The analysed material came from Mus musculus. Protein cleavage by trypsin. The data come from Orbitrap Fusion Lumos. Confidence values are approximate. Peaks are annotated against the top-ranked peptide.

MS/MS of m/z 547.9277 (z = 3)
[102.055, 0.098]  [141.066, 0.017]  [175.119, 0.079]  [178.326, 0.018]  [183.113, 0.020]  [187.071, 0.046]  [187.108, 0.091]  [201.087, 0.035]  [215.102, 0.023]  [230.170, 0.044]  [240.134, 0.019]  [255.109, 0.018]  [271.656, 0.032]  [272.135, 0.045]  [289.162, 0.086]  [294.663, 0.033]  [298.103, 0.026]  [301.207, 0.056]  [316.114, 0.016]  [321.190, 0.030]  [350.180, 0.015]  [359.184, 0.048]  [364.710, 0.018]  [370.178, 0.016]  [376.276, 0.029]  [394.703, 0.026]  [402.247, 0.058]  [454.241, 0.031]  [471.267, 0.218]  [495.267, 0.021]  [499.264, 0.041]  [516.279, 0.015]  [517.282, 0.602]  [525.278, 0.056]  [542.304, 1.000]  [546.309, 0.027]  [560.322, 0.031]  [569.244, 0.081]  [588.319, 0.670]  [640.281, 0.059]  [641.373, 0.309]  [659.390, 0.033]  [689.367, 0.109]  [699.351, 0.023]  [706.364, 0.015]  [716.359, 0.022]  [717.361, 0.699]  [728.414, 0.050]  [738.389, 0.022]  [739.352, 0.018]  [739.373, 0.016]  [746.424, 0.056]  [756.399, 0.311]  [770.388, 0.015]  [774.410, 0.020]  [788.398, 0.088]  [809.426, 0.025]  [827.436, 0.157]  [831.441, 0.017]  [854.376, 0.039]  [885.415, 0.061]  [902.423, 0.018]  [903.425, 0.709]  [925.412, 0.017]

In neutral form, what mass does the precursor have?
By the relation M = (m/z − 1.00728) × 3, M is 1640.761 Da.

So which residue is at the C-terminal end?
Arginine (R)

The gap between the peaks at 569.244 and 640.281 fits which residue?
The spacing comes out at 71.037. That corresponds to alanine (A), residue mass 71.037.

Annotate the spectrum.
y1 175.119
y2 289.162
y4 569.244
y5 640.281
y6 739.352
y6(2+) 370.178
y7 854.376
y8 925.412
b1 301.207
b3 517.282
b4 588.319
b5 717.361
b6 788.398
b7 903.425
y2-NH3 272.135
y4-H3PO4 471.267
y5-H3PO4 542.304
y5-H3PO4(2+) 271.656
y6-H3PO4 641.373
y6-H3PO4(2+) 321.190
y7-H3PO4 756.399
y8-H3PO4 827.436
b5-H2O 699.351
b6-H2O 770.388
b7-H2O 885.415
a4 560.322
a5 689.367
int(DA) 187.071
int(DV-CO) 187.108
int(AE) 201.087
int(DV) 215.102
int(DAE-H2O) 298.103
int(DAE) 316.114
Imm-E 102.055
cleaved tag 230.170

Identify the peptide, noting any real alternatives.
[TMT6plex]-ATDAEADVAS[Phospho]LNR [0.99]